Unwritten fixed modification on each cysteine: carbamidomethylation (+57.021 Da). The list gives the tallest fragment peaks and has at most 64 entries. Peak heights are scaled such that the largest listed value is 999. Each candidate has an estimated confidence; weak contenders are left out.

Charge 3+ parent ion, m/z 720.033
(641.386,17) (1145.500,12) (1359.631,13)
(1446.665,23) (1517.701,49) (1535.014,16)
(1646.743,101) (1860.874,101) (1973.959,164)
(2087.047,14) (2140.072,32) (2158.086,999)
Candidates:
- ALLK[hydroxyisobutyryl]EASTIHQCVETESR [40%]
- another sequence or form [60%]
Measured neutral mass: 2157.077 Da
Peak assignments:
(641.386,17)[b5+] (1145.500,12)[y9+] (1359.631,13)[y11+]
(1446.665,23)[y12+] (1517.701,49)[y13+] (1535.014,16)[unassigned]
(1646.743,101)[y14+] (1860.874,101)[y15+] (1973.959,164)[y16+]
(2087.047,14)[y17+] (2140.072,32)[unassigned] (2158.086,999)[prec+]

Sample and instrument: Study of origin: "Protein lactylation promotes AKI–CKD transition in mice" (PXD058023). The sample is from Mus musculus. Conditions of this sample: material: kidney. Digestion: trypsin. Spectra from timsTOF Pro. The software merged each recognised isotope cluster into one peak at charge 1.